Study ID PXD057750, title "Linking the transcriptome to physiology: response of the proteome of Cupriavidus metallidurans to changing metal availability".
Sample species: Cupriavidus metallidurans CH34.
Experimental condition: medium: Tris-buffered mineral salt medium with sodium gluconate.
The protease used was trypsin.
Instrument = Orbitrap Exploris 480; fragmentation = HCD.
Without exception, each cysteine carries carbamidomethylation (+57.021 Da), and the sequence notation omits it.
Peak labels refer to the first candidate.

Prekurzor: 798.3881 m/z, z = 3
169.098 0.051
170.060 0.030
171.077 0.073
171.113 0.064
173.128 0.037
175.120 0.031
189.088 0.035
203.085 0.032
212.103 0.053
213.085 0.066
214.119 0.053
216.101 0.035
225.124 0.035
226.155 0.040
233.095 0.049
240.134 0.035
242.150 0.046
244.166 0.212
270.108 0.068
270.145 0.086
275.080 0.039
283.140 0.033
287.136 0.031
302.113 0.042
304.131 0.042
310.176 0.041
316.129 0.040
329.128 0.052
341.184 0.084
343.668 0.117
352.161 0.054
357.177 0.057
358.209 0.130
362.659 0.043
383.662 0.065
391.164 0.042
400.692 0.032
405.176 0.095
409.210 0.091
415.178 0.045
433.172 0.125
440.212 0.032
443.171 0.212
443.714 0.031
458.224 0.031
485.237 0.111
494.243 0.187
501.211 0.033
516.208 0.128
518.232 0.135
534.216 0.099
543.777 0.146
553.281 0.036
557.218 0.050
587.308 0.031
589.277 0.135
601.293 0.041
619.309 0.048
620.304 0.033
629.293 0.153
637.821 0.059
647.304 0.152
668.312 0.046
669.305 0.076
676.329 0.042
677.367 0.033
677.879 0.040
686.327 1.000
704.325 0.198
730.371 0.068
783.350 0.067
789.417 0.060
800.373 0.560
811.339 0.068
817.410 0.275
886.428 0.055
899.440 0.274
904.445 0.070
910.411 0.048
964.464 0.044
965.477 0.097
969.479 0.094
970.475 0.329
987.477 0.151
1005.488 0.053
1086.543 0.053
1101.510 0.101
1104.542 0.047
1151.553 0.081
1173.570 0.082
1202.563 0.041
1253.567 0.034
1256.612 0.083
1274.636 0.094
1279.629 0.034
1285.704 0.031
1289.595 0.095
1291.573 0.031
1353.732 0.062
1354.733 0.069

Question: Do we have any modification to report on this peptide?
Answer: No modifications to list.

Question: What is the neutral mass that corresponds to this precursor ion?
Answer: The value is 2392.142 Da, the product of (m/z − 1.00728) and 3.

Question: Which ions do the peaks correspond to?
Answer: 244.166 [y2 +PK], 358.209 [y3 +N], 518.232 [y4 +C], 589.277 [y5 +A], 686.327 [y6 +P], 343.668 [y6++], 800.373 [y7 +N], 400.692 [y7++], 899.440 [y8 +V], 970.475 [y9 +A], 1101.510 [y10 +M], 1202.563 [y11 +T], 1289.595 [y12 +S], 213.085 [b2 +PD], 270.108 [b3 +G], 433.172 [b4 +Y], 534.216 [b5 +T], 647.304 [b6 +I], 704.325 [b7 +G], 817.410 [b8 +I], 904.445 [b9 +S], 1005.488 [b10 +T], 226.155 [y2-H2O], 341.184 [y3-NH3], 501.211 [y4-NH3], 669.305 [y6-NH3], 783.350 [y7-NH3], 516.208 [b5-H2O], 629.293 [b6-H2O], 886.428 [b9-H2O], 987.477 [b10-H2O], 1086.543 [b11-H2O], 1173.570 [b12-H2O], 1274.636 [b13-H2O], 405.176 [a4], 619.309 [a6], 676.329 [a7], 789.417 [a8], 169.098 [internal PA], 171.077 [internal ST-H2O], 171.113 [internal IG], 189.088 [internal ST], 203.085 [internal MA], 212.103 [internal NP], 214.119 [internal VN], 233.095 [internal TM], 275.080 [internal CN], 283.140 [internal NPA], 304.131 [internal TMA], 329.128 [internal PAC], 391.164 [internal STMA], 443.171 [internal NPAC]

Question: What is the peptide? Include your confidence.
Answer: PDGYTIGISTVSTMAVNPACNPK
Conf.: 99%
Could also be: nothing close

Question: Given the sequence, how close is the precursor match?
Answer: The computed m/z is 798.3874; the error is therefore +0.9 ppm.

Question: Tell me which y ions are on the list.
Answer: y2, y3, y4, y5, y6, y7, y8, y9, y10, y11 and y12.